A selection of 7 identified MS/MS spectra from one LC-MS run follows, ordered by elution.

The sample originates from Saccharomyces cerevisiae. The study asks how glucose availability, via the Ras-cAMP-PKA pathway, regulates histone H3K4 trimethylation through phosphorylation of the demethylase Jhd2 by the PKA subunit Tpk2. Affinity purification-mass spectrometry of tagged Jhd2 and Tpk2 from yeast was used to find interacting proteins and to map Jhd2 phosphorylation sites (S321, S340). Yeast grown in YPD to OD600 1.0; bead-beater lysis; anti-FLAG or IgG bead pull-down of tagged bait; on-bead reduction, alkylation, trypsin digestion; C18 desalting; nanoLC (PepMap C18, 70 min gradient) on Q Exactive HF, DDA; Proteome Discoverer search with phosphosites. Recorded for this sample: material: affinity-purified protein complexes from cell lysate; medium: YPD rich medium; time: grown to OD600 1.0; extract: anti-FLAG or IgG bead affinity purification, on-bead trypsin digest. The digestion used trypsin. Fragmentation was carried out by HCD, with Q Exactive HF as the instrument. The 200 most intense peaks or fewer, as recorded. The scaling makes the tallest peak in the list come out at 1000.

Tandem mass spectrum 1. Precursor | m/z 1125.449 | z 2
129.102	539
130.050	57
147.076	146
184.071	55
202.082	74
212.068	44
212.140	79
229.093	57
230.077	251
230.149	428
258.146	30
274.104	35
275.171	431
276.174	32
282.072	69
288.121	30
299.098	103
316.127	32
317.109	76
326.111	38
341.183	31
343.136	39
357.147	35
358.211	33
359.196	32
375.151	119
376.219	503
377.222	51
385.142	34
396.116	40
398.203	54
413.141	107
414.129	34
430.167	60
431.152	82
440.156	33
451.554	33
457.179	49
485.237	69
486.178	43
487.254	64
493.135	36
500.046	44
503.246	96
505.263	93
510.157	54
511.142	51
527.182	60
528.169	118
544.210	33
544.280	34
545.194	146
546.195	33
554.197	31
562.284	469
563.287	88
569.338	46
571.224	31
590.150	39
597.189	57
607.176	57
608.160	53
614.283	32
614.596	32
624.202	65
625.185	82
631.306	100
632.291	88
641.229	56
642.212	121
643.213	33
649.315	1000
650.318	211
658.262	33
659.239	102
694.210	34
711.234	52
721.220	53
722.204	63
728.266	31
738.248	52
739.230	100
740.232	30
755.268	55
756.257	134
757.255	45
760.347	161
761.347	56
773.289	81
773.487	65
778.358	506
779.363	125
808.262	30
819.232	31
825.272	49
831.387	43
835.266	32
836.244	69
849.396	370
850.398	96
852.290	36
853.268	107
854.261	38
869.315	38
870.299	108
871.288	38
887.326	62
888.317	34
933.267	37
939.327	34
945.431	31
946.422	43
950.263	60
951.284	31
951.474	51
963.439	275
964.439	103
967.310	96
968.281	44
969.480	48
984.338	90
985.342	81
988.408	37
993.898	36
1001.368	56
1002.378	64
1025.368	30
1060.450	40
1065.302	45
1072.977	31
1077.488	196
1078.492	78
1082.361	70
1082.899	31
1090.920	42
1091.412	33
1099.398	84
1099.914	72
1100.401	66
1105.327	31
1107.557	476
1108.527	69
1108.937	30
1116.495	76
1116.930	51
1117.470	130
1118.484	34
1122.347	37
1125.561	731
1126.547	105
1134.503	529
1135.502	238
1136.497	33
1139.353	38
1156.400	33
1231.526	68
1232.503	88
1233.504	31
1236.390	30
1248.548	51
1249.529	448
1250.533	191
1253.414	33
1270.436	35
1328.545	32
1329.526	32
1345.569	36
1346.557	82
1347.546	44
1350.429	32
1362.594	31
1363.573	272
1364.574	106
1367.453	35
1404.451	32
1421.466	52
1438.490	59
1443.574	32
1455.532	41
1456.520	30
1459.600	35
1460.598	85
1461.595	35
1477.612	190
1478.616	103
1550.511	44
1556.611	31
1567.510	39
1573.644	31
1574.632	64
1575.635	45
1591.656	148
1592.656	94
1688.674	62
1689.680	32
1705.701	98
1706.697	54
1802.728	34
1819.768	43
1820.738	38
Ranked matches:
#1 NDSNNNNNNN(deam)GNNAESGETKQ (confidence 99%)
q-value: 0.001
Peak labels: 147.08: y1+ | 275.17: y2+ | 376.22: y3+ | 505.26: y4+ | 562.28: y5+ | 649.32: y6+ | 778.36: y7+ | 849.40: y8+ | 963.44: y9+ | 1077.49: y10+ | 1134.50: y11+ | 1249.53: y12+ | 1363.57: y13+ | 1477.61: y14+ | 1591.66: y15+ | 1705.70: y16+ | 230.08: b2+ | 317.11: b3+ | 431.15: b4+ | 545.19: b5+ | 659.24: b6+ | 887.33: b8+ | 1001.37: b9+ | 130.05: y1-NH3+ | 258.15: y2-NH3+ | 358.21: y3-H2O+ | 359.20: y3-NH3+ | 487.25: y4-H2O+ | 631.31: y6-H2O+ | 632.29: y6-NH3+ | 760.35: y7-H2O+ | 831.39: y8-H2O+ | 945.43: y9-H2O+ | 1060.45: y10-NH3+ | 1116.50: y11-H2O+ | 1117.47: y11-NH3+ | 1231.53: y12-H2O+ | 1232.50: y12-NH3+ | 1345.57: y13-H2O+ | 1346.56: y13-NH3+ | 1459.60: y14-H2O+ | 1460.60: y14-NH3+ | 1573.64: y15-H2O+ | 1574.63: y15-NH3+ | 1688.67: y16-NH3+ | 1802.73: y17-NH3+ | 212.07: b2-H2O+ | 299.10: b3-H2O+ | 413.14: b4-H2O+ | 414.13: b4-NH3+ | 527.18: b5-H2O+ | 528.17: b5-NH3+ | 641.23: b6-H2O+ | 642.21: b6-NH3+ | 755.27: b7-H2O+ | 756.26: b7-NH3+ | 869.32: b8-H2O+ | 870.30: b8-NH3+ | 984.34: b9-NH3+ | 1156.40: b11-NH3+ | 1270.44: b12-NH3+ | 202.08: a2+ | 1116.93: precursor-NH3++ | 212.14: int. TK-H2O | 229.09: int. NN | 230.15: int. TK | 274.10: int. ESG | 288.12: int. AES | 316.13: int. SNN | 343.14: int. NNN | 375.15: int. SGET | 430.17: int. SNNN | 457.18: int. NNNN | 276.17: y2+ isotope | 377.22: y3+ isotope | 546.20: b5+ isotope | 563.29: y5+ isotope | 643.21: b6-NH3+ isotope | 650.32: y6+ isotope | 757.26: b7-NH3+ isotope | 761.35: y7-H2O+ isotope | 779.36: y7+ isotope | 850.40: y8+ isotope | 964.44: y9+ isotope | 985.34: b9-NH3+ isotope | 1002.38: b9+ isotope | 1078.49: y10+ isotope | 1135.50: y11+ isotope | 1136.50: y11+ 2nd isotope | 1233.50: y12-NH3+ isotope | 1250.53: y12+ isotope | 1364.57: y13+ isotope | 1461.60: y14-NH3+ isotope | 1478.62: y14+ isotope | 1575.64: y15-NH3+ isotope | 1592.66: y15+ isotope | 1689.68: y16-NH3+ isotope | 1706.70: y16+ isotope

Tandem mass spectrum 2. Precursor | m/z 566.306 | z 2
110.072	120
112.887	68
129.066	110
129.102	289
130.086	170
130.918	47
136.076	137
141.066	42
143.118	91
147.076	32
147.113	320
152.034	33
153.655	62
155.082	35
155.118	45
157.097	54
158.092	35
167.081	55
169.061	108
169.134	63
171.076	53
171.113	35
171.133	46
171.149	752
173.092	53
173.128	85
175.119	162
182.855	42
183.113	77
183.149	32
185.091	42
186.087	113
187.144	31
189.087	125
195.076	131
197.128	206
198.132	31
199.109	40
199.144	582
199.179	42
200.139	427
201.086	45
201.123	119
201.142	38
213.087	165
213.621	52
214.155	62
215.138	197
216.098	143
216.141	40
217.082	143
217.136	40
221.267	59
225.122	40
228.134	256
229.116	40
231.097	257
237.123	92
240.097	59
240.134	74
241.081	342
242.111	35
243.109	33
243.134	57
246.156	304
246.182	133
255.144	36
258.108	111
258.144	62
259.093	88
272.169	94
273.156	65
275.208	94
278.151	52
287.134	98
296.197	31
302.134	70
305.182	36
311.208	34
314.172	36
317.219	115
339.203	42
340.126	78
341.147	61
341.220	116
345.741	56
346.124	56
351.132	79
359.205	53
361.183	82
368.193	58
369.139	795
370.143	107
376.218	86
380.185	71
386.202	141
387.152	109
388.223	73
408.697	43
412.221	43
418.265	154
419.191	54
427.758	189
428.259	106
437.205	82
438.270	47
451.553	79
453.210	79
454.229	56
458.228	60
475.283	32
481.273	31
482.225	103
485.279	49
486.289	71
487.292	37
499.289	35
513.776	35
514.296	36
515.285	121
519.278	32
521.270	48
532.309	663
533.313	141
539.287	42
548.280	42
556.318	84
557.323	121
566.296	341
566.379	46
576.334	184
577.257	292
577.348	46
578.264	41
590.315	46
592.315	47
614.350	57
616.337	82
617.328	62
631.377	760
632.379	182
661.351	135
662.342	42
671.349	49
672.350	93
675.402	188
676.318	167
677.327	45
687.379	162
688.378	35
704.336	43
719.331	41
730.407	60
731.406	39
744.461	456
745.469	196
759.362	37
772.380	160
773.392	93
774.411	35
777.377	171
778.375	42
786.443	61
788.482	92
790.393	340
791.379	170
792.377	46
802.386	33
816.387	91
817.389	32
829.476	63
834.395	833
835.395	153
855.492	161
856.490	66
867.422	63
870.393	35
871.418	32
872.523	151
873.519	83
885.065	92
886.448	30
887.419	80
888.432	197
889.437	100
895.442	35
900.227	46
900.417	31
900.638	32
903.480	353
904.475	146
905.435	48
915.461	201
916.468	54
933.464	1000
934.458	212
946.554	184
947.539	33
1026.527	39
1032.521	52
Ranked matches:
#1 VVVGTVTDDAR (confidence 98%)
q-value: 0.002
Specificity: one end was not made by the enzyme
Peak labels: 175.12: y1+ | 246.16: y2+ | 361.18: y3+ | 577.26: y5+ | 777.38: y7+ | 834.40: y8+ | 933.46: y9+ | 199.14: b2+ | 886.45: b9+ | 158.09: y1-NH3+ | 759.36: y7-H2O+ | 380.19: y7-H2O++ | 816.39: y8-H2O+ | 408.70: y8-H2O++ | 458.23: y9-H2O++ | 438.27: b5-H2O+ | 171.15: a2+ | 240.13: int. VGT-H2O | 258.14: int. VGT | 578.26: y5+ isotope | 778.38: y7+ isotope | 817.39: y8-H2O+ isotope | 835.40: y8+ isotope

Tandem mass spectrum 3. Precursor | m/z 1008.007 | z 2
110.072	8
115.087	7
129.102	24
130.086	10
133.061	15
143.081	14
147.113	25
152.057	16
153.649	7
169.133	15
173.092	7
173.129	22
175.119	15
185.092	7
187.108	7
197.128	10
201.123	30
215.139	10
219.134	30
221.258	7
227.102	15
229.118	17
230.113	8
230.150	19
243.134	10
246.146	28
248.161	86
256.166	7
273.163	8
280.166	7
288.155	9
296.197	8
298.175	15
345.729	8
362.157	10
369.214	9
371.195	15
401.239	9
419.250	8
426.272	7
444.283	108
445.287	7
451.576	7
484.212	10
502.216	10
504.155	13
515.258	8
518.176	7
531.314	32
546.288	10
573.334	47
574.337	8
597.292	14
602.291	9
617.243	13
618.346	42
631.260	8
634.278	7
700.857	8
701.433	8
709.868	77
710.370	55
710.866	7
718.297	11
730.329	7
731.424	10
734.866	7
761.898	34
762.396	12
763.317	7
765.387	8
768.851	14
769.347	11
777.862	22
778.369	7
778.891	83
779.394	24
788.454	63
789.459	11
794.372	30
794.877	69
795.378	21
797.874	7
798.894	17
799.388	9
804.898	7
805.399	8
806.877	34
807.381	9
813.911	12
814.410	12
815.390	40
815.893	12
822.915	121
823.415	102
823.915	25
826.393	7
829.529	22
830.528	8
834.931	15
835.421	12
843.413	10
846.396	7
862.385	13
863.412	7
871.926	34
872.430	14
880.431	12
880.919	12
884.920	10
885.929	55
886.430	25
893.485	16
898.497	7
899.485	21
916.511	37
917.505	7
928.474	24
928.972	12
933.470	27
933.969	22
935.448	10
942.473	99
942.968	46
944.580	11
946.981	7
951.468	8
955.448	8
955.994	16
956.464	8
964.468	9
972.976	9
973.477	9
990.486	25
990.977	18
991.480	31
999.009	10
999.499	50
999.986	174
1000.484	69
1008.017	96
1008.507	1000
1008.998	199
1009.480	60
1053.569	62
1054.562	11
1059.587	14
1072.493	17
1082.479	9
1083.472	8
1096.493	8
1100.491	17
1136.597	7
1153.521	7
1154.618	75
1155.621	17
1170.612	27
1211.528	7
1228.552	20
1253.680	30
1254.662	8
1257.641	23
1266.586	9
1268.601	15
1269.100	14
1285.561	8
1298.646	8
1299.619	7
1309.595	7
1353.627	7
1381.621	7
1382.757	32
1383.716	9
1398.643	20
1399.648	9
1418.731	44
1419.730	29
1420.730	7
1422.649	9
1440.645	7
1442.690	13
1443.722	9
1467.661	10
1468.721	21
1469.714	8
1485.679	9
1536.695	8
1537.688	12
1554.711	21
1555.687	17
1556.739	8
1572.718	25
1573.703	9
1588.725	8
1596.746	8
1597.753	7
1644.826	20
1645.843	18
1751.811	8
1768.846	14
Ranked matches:
#1 AAIDPEPFDDDKKPSTLR (confidence 90%)
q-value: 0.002
Specificity: one end was not made by the enzyme
Peak labels: 175.12: y1+ | 573.33: y5+ | 701.43: y6+ | 829.53: y7+ | 1059.59: y9+ | 1418.73: y12+ | 709.87: y12++ | 1644.83: y14+ | 822.92: y14++ | 880.43: y15++ | 143.08: b2+ | 256.17: b3+ | 371.20: b4+ | 597.29: b6+ | 1442.69: b13+ | 700.86: y12-H2O++ | 765.39: y13-H2O++ | 813.91: y14-H2O++ | 871.93: y15-NH3++ | 115.09: a2+ | 999.01: precursor-H2O++ | 999.50: precursor-NH3++ | 1008.02: precursor++ | 574.34: y5+ isotope | 710.37: y12++ isotope | 710.87: y12++ 2nd isotope | 814.41: y14-H2O++ isotope | 823.42: y14++ isotope | 823.92: y14++ 2nd isotope | 830.53: y7+ isotope | 872.43: y15-NH3++ isotope | 1419.73: y12+ isotope | 1420.73: y12+ 2nd isotope

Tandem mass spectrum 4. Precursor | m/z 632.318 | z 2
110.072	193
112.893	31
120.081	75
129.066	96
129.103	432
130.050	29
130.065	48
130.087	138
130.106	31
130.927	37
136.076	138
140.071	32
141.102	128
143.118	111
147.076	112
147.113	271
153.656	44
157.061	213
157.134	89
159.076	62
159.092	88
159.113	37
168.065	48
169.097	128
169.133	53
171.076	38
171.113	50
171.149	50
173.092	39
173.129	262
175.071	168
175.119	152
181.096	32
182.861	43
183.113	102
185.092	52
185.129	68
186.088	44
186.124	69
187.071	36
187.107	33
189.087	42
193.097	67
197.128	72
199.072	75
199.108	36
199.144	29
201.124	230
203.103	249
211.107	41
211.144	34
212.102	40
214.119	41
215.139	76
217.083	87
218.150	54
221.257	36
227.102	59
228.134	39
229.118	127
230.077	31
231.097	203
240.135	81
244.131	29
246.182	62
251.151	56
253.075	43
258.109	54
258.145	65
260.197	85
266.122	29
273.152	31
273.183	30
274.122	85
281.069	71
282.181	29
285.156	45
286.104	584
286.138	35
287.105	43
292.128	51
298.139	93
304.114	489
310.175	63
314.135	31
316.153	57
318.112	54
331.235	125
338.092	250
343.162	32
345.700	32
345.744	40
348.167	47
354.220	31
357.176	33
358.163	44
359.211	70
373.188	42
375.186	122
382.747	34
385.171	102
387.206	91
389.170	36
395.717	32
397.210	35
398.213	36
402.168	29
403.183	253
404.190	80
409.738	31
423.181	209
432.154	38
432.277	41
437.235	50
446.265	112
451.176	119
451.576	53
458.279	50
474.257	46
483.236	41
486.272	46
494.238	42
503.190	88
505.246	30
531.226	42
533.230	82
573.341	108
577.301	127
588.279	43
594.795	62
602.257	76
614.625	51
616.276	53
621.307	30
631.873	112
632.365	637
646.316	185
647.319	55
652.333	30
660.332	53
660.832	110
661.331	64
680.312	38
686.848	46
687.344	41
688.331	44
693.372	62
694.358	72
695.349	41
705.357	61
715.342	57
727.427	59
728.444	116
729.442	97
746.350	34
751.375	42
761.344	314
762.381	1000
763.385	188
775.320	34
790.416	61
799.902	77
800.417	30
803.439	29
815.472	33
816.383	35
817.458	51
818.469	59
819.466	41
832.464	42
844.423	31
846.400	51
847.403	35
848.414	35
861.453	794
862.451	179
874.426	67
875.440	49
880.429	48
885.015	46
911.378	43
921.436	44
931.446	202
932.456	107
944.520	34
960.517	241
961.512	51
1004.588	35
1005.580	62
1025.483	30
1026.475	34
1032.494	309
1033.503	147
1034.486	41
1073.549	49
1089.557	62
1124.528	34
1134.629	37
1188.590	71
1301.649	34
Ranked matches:
#1 SSEVVGQMDAIK (confidence 99%)
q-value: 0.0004
Specificity: one end was not made by the enzyme
Peak labels: 147.11: y1+ | 260.20: y2+ | 331.24: y3+ | 446.27: y4+ | 577.30: y5+ | 705.36: y6+ | 762.38: y7+ | 861.45: y8+ | 960.52: y9+ | 1089.56: y10+ | 175.07: b2+ | 304.11: b3+ | 403.18: b4+ | 129.10: y1-H2O+ | 130.09: y1-NH3+ | 688.33: y6-NH3+ | 844.42: y8-NH3+ | 157.06: b2-H2O+ | 286.10: b3-H2O+ | 385.17: b4-H2O+ | 147.08: a2+ | 375.19: a4+ | 285.16: int. VGQ | 298.14: int. SEV-H2O | 316.15: int. SEV | 318.11: int. MDA | 432.15: int. GQMD | 287.11: b3-H2O+ isotope | 404.19: b4+ isotope | 763.39: y7+ isotope | 862.45: y8+ isotope | 961.51: y9+ isotope

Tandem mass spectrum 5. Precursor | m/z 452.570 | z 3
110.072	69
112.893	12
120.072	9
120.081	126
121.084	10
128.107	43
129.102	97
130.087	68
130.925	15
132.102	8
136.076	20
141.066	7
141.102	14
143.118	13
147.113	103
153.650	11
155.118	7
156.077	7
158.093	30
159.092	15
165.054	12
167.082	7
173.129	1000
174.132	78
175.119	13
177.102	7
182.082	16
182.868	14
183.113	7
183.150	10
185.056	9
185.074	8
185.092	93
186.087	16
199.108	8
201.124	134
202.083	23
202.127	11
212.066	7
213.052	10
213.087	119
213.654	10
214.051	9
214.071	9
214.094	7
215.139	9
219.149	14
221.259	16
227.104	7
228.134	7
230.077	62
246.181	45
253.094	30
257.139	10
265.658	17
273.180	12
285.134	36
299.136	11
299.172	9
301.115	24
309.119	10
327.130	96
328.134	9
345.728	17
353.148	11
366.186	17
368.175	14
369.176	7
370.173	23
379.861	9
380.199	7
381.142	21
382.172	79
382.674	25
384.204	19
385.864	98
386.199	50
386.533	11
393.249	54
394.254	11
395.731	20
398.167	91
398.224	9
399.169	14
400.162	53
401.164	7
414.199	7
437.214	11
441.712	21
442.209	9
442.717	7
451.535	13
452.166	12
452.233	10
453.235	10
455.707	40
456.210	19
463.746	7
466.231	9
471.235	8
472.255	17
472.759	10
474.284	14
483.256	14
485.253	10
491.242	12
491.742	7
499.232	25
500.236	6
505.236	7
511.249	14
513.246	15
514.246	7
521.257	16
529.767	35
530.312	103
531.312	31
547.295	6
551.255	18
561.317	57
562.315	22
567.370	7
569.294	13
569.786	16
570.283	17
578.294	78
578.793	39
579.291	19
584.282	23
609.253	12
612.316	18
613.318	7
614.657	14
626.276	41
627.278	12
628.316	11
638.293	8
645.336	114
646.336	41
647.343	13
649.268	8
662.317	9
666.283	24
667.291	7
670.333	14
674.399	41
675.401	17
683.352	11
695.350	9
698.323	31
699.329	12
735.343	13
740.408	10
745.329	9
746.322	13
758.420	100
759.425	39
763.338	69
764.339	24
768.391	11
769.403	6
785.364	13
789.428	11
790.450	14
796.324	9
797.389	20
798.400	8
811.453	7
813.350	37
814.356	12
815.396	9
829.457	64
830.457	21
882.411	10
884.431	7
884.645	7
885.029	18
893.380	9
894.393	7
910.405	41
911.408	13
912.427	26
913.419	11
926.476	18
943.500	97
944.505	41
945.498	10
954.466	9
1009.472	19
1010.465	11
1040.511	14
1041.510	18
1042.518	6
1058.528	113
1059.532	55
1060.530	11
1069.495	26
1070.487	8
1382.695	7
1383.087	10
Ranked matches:
#1 SLPDNAIDHFVK (confidence 99%)
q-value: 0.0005
Specificity: one end was not made by the enzyme
Peak labels: 147.11: y1+ | 246.18: y2+ | 393.25: y3+ | 530.31: y4+ | 265.66: y4++ | 645.34: y5+ | 758.42: y6+ | 829.46: y7+ | 943.50: y8+ | 472.26: y8++ | 1058.53: y9+ | 529.77: y9++ | 578.29: y10++ | 385.86: y10+++ | 201.12: b2+ | 129.10: y1-H2O+ | 130.09: y1-NH3+ | 740.41: y6-H2O+ | 811.45: y7-H2O+ | 926.48: y8-NH3+ | 1040.51: y9-H2O+ | 1041.51: y9-NH3+ | 521.26: y9-NH3++ | 569.29: y10-H2O++ | 569.79: y10-NH3++ | 183.11: b2-H2O+ | 173.13: a2+ | 158.09: int. NA-CO | 185.09: int. PD-CO | 186.09: int. NA | 202.08: int. DN-CO | 213.09: int. PD | 230.08: int. DN | 253.09: int. DH | 257.14: int. HF-CO | 285.13: int. HF | 299.17: int. NAI | 301.12: int. DNA | 327.13: int. PDN | 384.20: int. HFV | 398.17: int. PDNA | 400.16: int. DHF | 414.20: int. DNAI | 437.21: int. AIDH | 499.23: int. DHFV | 511.25: int. PDNAI | 513.25: int. IDHF | 626.28: int. PDNAID | 110.07: immonium H | 120.08: immonium F | 121.08: immonium F isotope | 174.13: a2+ isotope | 202.13: b2+ isotope | 328.13: int. PDN isotope | 386.20: y10+++ isotope | 386.53: y10+++ 2nd isotope | 394.25: y3+ isotope | 399.17: int. PDNA isotope | 401.16: int. DHF isotope | 472.76: y8++ isotope | 500.24: int. DHFV isotope | 514.25: int. IDHF isotope | 531.31: y4+ isotope | 570.28: y10-NH3++ isotope | 578.79: y10++ isotope | 579.29: y10++ 2nd isotope | 627.28: int. PDNAID isotope | 646.34: y5+ isotope | 647.34: y5+ 2nd isotope | 759.43: y6+ isotope | 830.46: y7+ isotope | 944.51: y8+ isotope | 1042.52: y9-NH3+ isotope | 1059.53: y9+ isotope | 1060.53: y9+ 2nd isotope

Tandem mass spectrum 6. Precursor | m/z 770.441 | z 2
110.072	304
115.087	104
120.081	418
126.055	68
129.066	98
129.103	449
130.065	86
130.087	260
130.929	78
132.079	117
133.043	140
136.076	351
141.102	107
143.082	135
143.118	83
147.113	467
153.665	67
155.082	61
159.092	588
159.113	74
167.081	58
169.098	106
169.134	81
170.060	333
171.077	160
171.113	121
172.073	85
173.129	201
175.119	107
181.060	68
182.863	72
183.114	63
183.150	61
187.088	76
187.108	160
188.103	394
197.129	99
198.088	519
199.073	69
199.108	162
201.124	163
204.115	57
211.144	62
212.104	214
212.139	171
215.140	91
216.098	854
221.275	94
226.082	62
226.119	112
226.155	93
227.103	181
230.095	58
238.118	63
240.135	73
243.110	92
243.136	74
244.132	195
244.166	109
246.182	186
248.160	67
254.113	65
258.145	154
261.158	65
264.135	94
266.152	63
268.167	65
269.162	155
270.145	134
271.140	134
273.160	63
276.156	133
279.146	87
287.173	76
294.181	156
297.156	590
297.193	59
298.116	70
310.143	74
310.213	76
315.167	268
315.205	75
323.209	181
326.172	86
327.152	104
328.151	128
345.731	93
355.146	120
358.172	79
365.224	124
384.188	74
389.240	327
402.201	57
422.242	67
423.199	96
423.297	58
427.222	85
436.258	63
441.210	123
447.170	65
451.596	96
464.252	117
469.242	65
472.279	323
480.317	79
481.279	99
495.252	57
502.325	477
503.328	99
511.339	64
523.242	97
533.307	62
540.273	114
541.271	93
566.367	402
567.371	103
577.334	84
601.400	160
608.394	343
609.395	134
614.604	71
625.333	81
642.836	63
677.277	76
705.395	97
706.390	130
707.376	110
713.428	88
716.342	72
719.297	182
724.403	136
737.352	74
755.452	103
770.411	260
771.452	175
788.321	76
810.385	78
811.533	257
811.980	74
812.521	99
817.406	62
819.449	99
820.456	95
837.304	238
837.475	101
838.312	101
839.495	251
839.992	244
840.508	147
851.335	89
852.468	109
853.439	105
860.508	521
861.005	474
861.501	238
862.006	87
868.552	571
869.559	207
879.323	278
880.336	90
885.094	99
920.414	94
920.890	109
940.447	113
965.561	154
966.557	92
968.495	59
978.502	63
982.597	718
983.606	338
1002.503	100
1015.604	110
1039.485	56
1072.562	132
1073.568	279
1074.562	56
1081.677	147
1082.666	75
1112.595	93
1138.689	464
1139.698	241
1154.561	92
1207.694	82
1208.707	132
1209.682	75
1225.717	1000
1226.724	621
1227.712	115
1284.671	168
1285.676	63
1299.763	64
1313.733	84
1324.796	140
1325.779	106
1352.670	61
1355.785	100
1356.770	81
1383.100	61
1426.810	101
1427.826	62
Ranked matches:
#1 NTVSGVNGPLVILEK (confidence 99%)
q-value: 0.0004
Specificity: one end was not made by the enzyme
Peak labels: 147.11: y1+ | 276.16: y2+ | 389.24: y3+ | 502.33: y4+ | 601.40: y5+ | 811.53: y7+ | 868.55: y8+ | 982.60: y9+ | 1138.69: y11+ | 1225.72: y12+ | 1324.80: y13+ | 713.43: y14++ | 216.10: b2+ | 315.17: b3+ | 402.20: b4+ | 129.10: y1-H2O+ | 130.09: y1-NH3+ | 258.15: y2-H2O+ | 965.56: y9-NH3+ | 198.09: b2-H2O+ | 199.07: b2-NH3+ | 297.16: b3-H2O+ | 384.19: b4-H2O+ | 441.21: b5-H2O+ | 540.27: b6-H2O+ | 188.10: a2+ | 287.17: a3+ | 226.12: int. VSG-H2O | 244.13: int. VSG | 268.17: int. GPL | 271.14: int. GVN | 310.21: int. PLV | 358.17: int. SGVN | 423.30: int. PLVI | 503.33: y4+ isotope | 869.56: y8+ isotope | 966.56: y9-NH3+ isotope | 983.61: y9+ isotope | 1139.70: y11+ isotope | 1226.72: y12+ isotope

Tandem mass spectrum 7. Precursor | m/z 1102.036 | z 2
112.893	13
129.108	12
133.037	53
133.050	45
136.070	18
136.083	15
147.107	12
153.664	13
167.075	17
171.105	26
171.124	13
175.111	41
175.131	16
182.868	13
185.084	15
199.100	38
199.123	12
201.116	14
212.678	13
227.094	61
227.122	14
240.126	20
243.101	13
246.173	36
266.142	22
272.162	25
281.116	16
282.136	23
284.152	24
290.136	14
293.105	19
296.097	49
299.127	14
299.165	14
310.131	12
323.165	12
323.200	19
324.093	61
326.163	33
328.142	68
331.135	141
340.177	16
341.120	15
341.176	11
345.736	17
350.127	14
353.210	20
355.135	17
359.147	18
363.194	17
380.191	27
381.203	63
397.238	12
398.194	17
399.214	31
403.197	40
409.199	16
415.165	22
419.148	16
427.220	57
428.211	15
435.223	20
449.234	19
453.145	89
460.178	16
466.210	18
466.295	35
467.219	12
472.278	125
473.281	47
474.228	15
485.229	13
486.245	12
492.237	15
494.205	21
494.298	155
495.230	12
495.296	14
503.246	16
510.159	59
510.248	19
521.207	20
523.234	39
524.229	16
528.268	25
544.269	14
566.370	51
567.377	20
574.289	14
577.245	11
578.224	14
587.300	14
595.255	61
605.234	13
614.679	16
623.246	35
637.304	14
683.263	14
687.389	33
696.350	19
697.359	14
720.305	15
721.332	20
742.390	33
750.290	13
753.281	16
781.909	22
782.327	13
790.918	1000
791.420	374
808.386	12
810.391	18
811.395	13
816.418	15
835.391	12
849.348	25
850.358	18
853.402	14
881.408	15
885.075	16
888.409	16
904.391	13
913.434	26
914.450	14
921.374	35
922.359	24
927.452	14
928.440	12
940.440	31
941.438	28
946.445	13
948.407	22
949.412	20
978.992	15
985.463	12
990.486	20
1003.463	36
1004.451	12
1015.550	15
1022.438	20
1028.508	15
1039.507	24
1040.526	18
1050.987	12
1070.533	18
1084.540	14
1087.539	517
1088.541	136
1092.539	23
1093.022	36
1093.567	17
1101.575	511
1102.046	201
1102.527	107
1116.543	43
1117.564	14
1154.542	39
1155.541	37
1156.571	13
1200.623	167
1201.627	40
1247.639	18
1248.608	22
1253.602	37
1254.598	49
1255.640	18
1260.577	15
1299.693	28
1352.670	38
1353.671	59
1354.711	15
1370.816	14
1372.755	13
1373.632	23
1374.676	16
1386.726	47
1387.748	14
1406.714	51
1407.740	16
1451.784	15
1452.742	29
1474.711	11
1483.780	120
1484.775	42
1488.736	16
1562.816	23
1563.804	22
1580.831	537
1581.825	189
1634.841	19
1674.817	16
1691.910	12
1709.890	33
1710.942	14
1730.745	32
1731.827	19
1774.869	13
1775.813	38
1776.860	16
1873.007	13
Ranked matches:
#1 GIC(cam)YEPPSVIPSSELANVDR (confidence 90%)
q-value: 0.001
Specificity: one end was not made by the enzyme
Peak labels: 816.42: y7+ | 990.49: y9+ | 1087.54: y10+ | 544.27: y10++ | 1200.62: y11+ | 1299.69: y12+ | 1386.73: y13+ | 1483.78: y14+ | 742.39: y14++ | 1580.83: y15+ | 790.92: y15++ | 494.21: b4+ | 623.25: b5+ | 720.31: b6+ | 904.39: b8+ | 1003.46: b9+ | 1116.54: b10+ | 1562.82: y15-H2O+ | 781.91: y15-H2O++ | 605.23: b5-H2O+ | 466.21: a4+ | 595.26: a5+ | 1088.54: a10+ | 1102.05: precursor++ | 453.15: int. C(cam)YE | 494.30: int. PPSVI | 791.42: y15++ isotope | 1201.63: y11+ isotope | 1484.78: y14+ isotope | 1581.83: y15+ isotope